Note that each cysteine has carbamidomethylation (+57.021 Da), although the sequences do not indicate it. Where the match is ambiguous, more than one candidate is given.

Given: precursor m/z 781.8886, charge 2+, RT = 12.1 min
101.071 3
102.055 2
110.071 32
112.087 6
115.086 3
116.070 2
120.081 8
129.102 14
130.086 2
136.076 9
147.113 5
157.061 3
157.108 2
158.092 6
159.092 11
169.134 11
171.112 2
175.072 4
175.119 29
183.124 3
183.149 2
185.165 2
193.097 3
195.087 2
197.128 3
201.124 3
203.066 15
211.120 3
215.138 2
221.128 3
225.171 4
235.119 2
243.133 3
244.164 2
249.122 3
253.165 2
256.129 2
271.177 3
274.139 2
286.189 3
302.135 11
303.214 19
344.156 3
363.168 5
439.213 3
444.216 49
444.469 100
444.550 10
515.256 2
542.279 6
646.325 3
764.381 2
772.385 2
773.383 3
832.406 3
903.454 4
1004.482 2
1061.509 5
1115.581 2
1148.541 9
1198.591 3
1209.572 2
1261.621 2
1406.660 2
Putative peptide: SDVLSGTAWNNDKR - 0.99
Molecular formula: C65H103N21O24 | Error: +9.1 ppm | Species: Clonorchis sinensis | Neutral mass: 1561.763 Da
Assignments:
101.071 3 ?
102.055 2 ?
110.071 32 ?
112.087 6 immonium R-NH3
115.086 3 ?
116.070 2 ?
120.081 8 ?
129.102 14 ?
130.086 2 ?
136.076 9 ?
147.113 5 ?
157.061 3 ?
157.108 2 y1-H2O
158.092 6 y1-NH3
159.092 11 immonium W
169.134 11 ?
171.112 2 ?
175.072 4 a2
175.119 29 y1
183.124 3 ?
183.149 2 ?
185.165 2 ?
193.097 3 ?
195.087 2 ?
197.128 3 ?
201.124 3 ?
203.066 15 b2
211.120 3 ?
215.138 2 ?
221.128 3 ?
225.171 4 ?
235.119 2 ?
243.133 3 ?
244.164 2 ?
249.122 3 ?
253.165 2 ?
256.129 2 ?
271.177 3 ?
274.139 2 a3
286.189 3 y2-NH3
302.135 11 b3
303.214 19 y2
344.156 3 ?
363.168 5 ?
439.213 3 ?
444.216 49 ?
444.469 100 ?
444.550 10 ?
515.256 2 y4-NH3
542.279 6 ?
646.325 3 y5
764.381 2 ?
772.385 2 ?
773.383 3 ?
832.406 3 y6
903.454 4 y7
1004.482 2 y8
1061.509 5 y9
1115.581 2 ?
1148.541 9 y10
1198.591 3 ?
1209.572 2 ?
1261.621 2 y11
1406.660 2 ?

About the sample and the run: The study's record names Rattus norvegicus and Clonorchis sinensis. Proteome characterisation of adult Clonorchis sinensis liver flukes, a carcinogenic parasite, to find excretory-secretory products, tegument proteins and outer surface proteins. Three fractions were each analysed once: 6-h culture supernatant, sequentially extracted tegument, and surface-biotinylated proteins purified by streptavidin. Peptides were produced with trypsin as the protease. Note that the instrument was LTQ Orbitrap Elite.